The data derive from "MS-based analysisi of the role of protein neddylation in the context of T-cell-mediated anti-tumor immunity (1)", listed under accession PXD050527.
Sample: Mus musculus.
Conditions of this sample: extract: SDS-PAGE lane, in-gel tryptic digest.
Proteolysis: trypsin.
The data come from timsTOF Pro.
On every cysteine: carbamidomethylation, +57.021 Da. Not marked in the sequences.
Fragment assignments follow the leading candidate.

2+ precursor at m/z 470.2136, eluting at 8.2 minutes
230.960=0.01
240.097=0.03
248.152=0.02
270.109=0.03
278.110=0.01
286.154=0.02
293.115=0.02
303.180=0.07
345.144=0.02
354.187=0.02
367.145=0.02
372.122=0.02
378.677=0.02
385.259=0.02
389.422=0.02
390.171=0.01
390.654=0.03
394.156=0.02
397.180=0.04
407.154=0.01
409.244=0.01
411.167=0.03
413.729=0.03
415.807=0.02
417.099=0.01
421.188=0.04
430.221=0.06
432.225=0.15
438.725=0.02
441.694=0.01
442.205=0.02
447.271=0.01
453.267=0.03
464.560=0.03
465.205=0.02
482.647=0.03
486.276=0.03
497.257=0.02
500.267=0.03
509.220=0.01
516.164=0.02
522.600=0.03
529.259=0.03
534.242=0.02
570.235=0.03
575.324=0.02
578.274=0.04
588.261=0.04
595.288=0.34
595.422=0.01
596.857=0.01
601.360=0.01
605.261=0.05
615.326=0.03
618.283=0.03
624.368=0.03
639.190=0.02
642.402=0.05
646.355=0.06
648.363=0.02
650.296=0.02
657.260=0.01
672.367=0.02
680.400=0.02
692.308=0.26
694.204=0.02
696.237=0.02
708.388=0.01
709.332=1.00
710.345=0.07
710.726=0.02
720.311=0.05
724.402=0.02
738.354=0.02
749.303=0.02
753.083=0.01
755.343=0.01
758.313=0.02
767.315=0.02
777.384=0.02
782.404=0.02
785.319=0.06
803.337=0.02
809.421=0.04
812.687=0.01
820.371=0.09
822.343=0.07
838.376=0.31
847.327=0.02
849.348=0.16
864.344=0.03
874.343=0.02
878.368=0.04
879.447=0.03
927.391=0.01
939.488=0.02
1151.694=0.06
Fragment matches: y2-NH3 at 286.154, int YE at 293.115, y2 at 303.180, b3 at 345.144, y3 at 432.225, y4 at 595.288, y5-NH3 at 692.308, y5 at 709.332, y6-H2O at 820.371, y6 at 838.376
Suggested sequence: TENYEQR
Conf.: almost certain
Modified residues: none
Formula: C38H58N12O16
Precursor mass error: +3.5 ppm
Source protein: TRAF family member-associated NF-kappa-B activator (Tank, P70347)
Protein's organism: Mus musculus
Neutral mass: 938.413 Da
Stretches of unproven order: Q6-R7